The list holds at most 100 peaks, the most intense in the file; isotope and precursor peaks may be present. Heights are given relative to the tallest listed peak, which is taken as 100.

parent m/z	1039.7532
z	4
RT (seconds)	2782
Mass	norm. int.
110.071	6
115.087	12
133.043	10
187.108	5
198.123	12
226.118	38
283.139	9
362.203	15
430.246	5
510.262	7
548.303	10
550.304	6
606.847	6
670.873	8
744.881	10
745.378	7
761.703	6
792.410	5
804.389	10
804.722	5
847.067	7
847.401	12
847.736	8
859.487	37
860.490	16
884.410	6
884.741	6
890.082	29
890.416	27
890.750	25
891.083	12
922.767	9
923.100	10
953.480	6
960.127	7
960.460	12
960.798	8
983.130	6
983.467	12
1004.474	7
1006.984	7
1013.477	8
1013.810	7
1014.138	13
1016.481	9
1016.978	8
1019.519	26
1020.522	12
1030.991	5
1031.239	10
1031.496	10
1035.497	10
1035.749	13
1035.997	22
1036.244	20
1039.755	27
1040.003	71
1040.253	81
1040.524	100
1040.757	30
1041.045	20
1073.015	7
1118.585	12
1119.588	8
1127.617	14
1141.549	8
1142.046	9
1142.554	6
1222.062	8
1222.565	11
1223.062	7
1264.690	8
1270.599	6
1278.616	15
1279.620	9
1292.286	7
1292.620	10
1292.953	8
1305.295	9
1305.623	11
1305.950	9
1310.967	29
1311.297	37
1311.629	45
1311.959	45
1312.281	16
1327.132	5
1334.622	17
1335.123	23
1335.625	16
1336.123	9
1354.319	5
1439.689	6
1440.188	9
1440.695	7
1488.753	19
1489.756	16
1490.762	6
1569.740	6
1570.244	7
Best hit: PQGPQQRPPLLQQC[Carbamidomethyl]C[Carbamidomethyl]NELHQEEPLC[Carbamidomethyl]VC[Carbamidomethyl]PTLK[Carboxymethyl]GASK
ID confidence: likely, 75%
Next best: -
Measured neutral mass: 4154.984 Da
Marked peaks:
- 1040.253: parent++++ iso2
- 1040.003: parent++++ iso1
- 1311.959: y33+++ iso3
- 1311.629: y33+++ iso2
- 226.118: b2
- 859.487: y8
- 1311.297: y33+++ iso1
- 1310.967: y33+++
- 890.082: b22+++
- 1039.755: parent++++
- 890.416: b22+++ iso1
- 1019.519: y9
- 890.750: b22+++ iso2
- 1335.123: b22++ iso1
- 1035.997: parent-NH3++++ iso2
- 1036.244: parent-NH3++++ iso3
- 1488.753: y13
- 1334.622: b22++
- 1335.625: b22++ iso2
- 1489.756: y13 iso1
- 860.490: y8 iso1
- 362.203: y4
- 1278.616: y11
- 1035.749: parent-NH3++++ iso1
- 1014.138: b25+++ iso2
- 1118.585: y10
- 1020.522: y9 iso1
- 891.083: b22+++ iso3
- 983.467: y33++++
- 960.460: b24+++ iso1
- 198.123: a2
- 847.401: b21+++ iso1
- 744.881: y13++
- 1035.497: parent-NH3++++
- 548.303: y5
- 133.043: immonium C(cam)
- 1440.188: b24++ iso1
- 1279.620: y11 iso1
- 283.139: b3
- 1016.481: b17++
- 1142.046: b19++ iso1
- 1336.123: b22++ iso3
- 960.798: b24+++ iso2
- 1141.549: b19++
- 670.873: b12++
- 847.736: b21+++ iso2
- 1013.477: b25+++
- 1016.978: b17++ iso1
- 1119.588: y10 iso1
- 1013.810: b25+++ iso1
- 745.378: y13++ iso1
- 960.127: b24+++
- 1073.015: b18++
- 1440.695: b24++ iso2
- 847.067: b21+++
- 510.262: y9++
- 110.071: immonium H
- 550.304: b10++
- 606.847: b11++
- 1490.762: y13 iso2
- 1439.689: b24++
- 1142.554: b19++ iso2
- 430.246: y8++
- 792.410: b7

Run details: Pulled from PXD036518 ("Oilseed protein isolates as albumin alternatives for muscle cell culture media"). Conditions of this sample: organism: Brassica napus; material: rapeseed protein isolate; extract: alkaline extraction, acid precipitation, soluble at pH 7.2, ultrafiltration 3 kDa. The enzyme used for digestion was trypsin. Spectra from Orbitrap Exploris 480, fragmentation method HCD.